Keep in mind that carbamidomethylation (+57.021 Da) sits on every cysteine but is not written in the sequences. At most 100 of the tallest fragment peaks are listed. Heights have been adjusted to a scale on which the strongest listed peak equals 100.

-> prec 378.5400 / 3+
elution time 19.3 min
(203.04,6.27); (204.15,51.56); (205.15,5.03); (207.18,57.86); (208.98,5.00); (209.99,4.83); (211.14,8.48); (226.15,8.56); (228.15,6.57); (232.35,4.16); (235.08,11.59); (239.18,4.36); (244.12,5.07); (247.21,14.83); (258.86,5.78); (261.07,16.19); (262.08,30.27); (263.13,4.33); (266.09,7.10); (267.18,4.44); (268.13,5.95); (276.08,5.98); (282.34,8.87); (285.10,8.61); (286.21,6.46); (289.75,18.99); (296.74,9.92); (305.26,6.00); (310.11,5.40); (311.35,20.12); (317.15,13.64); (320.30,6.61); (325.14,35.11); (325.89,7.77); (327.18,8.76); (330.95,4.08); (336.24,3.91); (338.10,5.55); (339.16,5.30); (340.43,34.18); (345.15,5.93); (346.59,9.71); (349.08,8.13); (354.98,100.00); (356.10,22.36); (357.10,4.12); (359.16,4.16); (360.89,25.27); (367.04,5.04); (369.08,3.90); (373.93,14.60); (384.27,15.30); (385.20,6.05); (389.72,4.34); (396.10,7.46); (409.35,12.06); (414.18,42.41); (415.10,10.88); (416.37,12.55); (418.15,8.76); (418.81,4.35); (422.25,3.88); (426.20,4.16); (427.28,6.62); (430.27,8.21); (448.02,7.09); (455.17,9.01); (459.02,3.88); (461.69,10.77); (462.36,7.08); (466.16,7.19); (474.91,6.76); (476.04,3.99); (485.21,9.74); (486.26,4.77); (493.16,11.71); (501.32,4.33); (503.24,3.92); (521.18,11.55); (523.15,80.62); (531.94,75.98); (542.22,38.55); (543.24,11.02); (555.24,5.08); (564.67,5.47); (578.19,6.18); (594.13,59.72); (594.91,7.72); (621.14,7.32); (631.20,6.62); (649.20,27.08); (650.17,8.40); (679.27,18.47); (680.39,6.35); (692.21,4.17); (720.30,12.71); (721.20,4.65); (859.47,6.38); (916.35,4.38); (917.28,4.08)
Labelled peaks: 354.98 [y12 3+] | 531.94 [y12 2+] | 204.15 [y2] | 414.18 [y4] | 542.22 [y6] | 325.14 [b8 2+] | 340.43 [y7 2+] | 649.20 [b8] | 360.89 [b9 2+] | 679.27 [y7] | 317.15 [y3] | 720.30 [b9] | 409.35 [b10 2+] | 543.24 [y6 M+1] | 415.10 [y4 M+1] | 461.69 [y10 2+] | 296.74 [b7 2+] | 485.21 [y5] | 455.17 [b6] | 418.15 [y9 2+] | 650.17 [b8 M+1] | 680.39 [y7 M+1] | 338.10 [b5-H2O] | 721.20 [b9 M+1] | 389.72 [y8 2+] | 503.24 [y11 2+]
Suggested sequence: AGT(-h2o)SGVHGAPLGK (80%); or AGTS(-h2o)GVHGAPLGK (10%)
Protein match: Transketolase (tkt, P45694)
Residues: 256-268
Observed mass: 1132.598 Da

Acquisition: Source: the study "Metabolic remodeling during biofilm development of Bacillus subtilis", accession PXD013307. organism=Bacillus subtilis subsp. subtilis NCIB 3610 = ATCC 6051 = DSM 10. Experimental condition: strain: NCIB 3610; material: pellicle biofilm cells; time: 32 h. The digesting enzyme was trypsin. Fragmentation: HCD. MS2 resolution: low (0.5 m/z tolerance).